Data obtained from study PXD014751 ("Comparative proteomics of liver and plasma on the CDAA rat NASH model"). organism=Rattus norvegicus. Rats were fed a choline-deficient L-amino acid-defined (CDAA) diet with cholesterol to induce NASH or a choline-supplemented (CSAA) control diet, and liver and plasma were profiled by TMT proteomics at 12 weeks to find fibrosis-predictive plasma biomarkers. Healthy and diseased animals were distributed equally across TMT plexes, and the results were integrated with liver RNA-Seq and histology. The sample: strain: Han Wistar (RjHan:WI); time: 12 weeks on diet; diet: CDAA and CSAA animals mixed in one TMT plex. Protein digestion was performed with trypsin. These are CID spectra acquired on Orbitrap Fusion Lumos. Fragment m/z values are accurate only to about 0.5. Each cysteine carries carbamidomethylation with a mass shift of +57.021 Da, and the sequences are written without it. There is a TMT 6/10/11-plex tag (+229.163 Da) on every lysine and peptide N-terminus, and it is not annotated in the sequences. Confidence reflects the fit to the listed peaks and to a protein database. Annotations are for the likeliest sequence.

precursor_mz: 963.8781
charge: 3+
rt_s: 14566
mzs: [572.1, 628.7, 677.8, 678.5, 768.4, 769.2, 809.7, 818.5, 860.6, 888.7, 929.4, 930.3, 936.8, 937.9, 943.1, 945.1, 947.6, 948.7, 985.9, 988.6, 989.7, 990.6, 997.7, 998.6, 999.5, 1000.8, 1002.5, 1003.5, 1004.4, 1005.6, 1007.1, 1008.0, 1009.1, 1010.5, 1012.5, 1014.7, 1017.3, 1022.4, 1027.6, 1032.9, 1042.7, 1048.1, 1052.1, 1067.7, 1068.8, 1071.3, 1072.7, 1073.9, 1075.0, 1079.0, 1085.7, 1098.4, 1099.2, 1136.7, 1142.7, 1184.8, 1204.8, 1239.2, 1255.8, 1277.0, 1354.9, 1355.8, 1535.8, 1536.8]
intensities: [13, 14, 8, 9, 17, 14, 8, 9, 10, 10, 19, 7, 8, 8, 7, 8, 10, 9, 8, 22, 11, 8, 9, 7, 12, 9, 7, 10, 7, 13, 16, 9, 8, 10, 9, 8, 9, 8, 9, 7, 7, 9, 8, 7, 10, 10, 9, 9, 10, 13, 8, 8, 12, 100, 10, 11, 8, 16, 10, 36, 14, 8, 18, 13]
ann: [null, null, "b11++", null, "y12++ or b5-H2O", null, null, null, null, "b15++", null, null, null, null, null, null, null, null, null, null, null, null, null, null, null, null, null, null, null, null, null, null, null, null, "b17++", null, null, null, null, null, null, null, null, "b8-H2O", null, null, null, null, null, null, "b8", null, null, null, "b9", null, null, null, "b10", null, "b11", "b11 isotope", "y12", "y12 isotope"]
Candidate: IVVMNSLVGIVPNPLCSGYIASK
ID confidence: 90%
Precursor mass error: -5.1 ppm
Explained intensity: 17%
Bonds covered: 6 of 22
Source protein: Dehydrogenase/reductase SDR family member 7-like (LOC120093108, M0R4N4)
Residues: 184-206
Taxon: Rattus norvegicus
Neutral mass: 2888.612 Da